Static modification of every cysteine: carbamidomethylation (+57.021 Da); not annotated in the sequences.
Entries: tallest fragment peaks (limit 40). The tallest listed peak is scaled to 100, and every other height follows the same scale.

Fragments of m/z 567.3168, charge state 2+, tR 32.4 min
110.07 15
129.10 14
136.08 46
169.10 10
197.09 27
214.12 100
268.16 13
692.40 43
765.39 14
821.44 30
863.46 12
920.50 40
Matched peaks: 692.40 is y6; 821.44 is y7 +E; 920.50 is y8 +V; 214.12 is b2 +VN; 129.10 is y1-H2O; 197.09 is b2-NH3
Best candidate: VNVESTLMLK
Confidence: good, 90%
PTMs: none
Formula: C49H88N12O16S
Mass error: +2.5 ppm
Intensity explained: 70%
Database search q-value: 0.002
Order not shown by the fragments: V1-N2, S5-K10

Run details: The sample material stems from Toxoplasma gondii RH. The study sought to identify conoid-associated proteins in Toxoplasma gondii tachyzoites by proximity biotinylation (BioID). Three apical bait proteins (SAS6L, RNG2, MORN3) were fused to the biotin ligase BirA*, and streptavidin-enriched proteins were compared with those from the untagged parental line by label-free spectral counting. About 2 billion tachyzoites given 150 µM biotin for 24 h, lysed in RIPA, streptavidin magnetic bead enrichment, on-bead trypsin digestion, C18 desalting; nano-UPLC C18 30-min gradient, Q Exactive DDA top-20 HCD, positive mode. Recorded for this sample: strain: RH Δku80 TATi; material: tachyzoites; treatment: biotin; dose: 150 µM; time: 24 h; medium: ED1 medium in human foreskin fibroblasts; extract: streptavidin pulldown. enzyme=trypsin. The mass spectrometer used for acquisition was Q Exactive.